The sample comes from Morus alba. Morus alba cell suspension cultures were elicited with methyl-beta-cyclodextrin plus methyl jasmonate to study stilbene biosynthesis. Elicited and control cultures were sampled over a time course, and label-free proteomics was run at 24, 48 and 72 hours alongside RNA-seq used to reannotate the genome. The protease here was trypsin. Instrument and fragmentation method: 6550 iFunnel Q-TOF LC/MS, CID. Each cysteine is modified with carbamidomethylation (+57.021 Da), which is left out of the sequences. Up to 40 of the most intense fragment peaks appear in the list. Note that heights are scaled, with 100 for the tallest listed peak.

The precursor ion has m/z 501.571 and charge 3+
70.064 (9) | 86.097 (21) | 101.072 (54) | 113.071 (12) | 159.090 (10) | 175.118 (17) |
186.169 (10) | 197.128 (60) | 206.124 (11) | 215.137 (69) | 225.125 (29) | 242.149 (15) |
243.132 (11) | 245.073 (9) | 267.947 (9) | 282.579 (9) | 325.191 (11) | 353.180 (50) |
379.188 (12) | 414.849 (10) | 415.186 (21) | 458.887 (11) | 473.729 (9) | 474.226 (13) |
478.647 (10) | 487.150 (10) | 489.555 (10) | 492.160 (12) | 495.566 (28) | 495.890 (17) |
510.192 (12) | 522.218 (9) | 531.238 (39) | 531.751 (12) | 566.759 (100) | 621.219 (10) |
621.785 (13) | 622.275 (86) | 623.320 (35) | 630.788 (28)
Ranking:
* ELQADEGHPDVHR, probability 99%
Modified residues: none | Intensity explained: 70% | Bonds covered: 7 of 12 | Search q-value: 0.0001 | Protein: Uncharacterized protein (L484_001701, W9R7K2) | Position in protein: 160-172
Fragment ions:
70.064  immonium P
86.097  immonium L/I
101.072  immonium Q
175.118  y1
206.124  y3++
215.137  a2
225.125  b2-H2O
242.149  internal LQ
243.132  b2
245.073  internal DE
353.180  b3-H2O
473.729  y8++
495.566  parent-H2O+++
495.890  parent-NH3+++
531.238  y9++
566.759  y10++
621.785  y11-H2O++
622.275  y11-NH3++
623.320  y5
630.788  y11++